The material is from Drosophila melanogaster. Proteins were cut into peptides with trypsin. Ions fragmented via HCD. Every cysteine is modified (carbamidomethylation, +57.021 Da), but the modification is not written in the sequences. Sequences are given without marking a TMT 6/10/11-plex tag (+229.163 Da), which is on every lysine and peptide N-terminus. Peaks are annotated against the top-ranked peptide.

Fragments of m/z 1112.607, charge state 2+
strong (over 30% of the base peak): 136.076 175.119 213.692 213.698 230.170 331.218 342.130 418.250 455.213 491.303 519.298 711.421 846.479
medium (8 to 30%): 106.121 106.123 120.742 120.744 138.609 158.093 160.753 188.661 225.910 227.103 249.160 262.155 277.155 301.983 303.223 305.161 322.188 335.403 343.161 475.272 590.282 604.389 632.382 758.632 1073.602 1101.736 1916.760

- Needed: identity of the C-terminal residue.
  Arginine, R.

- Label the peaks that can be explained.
  - y1, 175.119
- y2, 322.188
- y5, 711.421
- b1, 331.218
- b2, 418.250
- b3, 519.298
- b4, 632.382
- b6, 846.479
- b8, 1073.602
- y1-NH3, 158.093
- y2-NH3, 305.161
- a1, 303.223
- a3, 491.303
- a4, 604.389
- int(PE), 227.103
- int(LY-CO), 249.160
- int(LY), 277.155
- int(PED), 342.130
- int(DIN), 343.161
- int(PEDL), 455.213
- imm. Y, 136.076
- whole tag, 230.170

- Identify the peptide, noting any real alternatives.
    TSTIVDINVPEDLYIFR	high, 99%

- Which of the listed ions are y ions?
  y1, y2 and y5.